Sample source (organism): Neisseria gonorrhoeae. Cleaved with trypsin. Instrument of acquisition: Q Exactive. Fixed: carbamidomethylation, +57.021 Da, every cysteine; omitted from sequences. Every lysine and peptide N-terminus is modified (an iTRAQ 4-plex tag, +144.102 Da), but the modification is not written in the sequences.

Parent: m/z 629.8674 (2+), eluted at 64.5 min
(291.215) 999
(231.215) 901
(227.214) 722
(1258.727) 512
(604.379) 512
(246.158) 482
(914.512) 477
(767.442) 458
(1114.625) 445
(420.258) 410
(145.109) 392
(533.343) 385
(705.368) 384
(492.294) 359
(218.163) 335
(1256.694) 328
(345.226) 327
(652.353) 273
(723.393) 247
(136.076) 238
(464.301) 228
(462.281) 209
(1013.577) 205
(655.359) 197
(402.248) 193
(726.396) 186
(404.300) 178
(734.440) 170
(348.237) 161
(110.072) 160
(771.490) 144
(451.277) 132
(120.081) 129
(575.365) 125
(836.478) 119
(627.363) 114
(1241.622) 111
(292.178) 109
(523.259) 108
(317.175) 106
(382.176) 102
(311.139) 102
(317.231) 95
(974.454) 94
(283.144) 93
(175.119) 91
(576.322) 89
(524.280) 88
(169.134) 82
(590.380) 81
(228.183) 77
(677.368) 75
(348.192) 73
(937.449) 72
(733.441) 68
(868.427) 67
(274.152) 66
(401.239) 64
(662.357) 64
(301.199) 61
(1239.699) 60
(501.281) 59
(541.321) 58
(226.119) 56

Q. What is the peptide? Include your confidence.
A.
1. TVFYALEK, 99%

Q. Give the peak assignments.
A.
291.215  y1
1258.727  parent
604.379  y4
246.158  b1
914.512  y6
767.442  y5
420.258  y2
145.109  whole tag
533.343  y3
492.294  b3
218.163  a1
345.226  b2
136.076  imm(Y)
464.301  a3
1013.577  y7
655.359  b4
402.248  y2-H2O
726.396  b5
120.081  imm(F)
627.363  a4
382.176  FYA internal
311.139  FY internal
317.231  a2
283.144  FY-CO internal
348.192  YAL internal

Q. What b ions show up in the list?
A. b1, b2, b3, b4 and b5.

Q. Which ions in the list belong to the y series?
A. y1, y2, y3, y4, y5, y6 and y7.

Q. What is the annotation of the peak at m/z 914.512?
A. For m/z 914.512, the assignment is y6: the last 6 residues (FYALEK), charge 1+.